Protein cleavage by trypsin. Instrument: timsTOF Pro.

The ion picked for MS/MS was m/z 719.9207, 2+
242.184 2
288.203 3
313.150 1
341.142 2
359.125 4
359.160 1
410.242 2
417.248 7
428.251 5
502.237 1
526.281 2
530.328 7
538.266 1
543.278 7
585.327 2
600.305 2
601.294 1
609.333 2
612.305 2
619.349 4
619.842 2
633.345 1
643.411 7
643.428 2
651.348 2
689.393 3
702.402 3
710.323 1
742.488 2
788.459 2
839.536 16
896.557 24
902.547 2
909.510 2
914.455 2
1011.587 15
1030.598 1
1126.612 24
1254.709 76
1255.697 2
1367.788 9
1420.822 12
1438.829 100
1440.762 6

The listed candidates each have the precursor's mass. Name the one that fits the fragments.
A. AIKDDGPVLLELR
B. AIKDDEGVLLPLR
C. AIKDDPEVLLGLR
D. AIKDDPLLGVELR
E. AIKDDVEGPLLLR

Pick A, AIKDDGPVLLELR. The number of matched b and y ions is 15 for A, 8 for B, 8 for C, 9 for D and 8 for E.

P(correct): 99%
Peak annotations:
* 288.203 = y2+
* 417.248 = y3+
* 530.328 = y4+
* 643.411 = y5+
* 742.488 = y6+
* 839.536 = y7+
* 896.557 = y8+
* 1011.587 = y9+
* 1126.612 = y10+
* 1254.709 = y11+
* 1367.788 = y12+
* 428.251 = b4+
* 543.278 = b5+
* 600.305 = b6+
* 909.510 = b9+
* 619.349 = y11-NH3++
* 410.242 = b4-H2O+
* 1438.829 = precursor+
* 359.160 = int KDD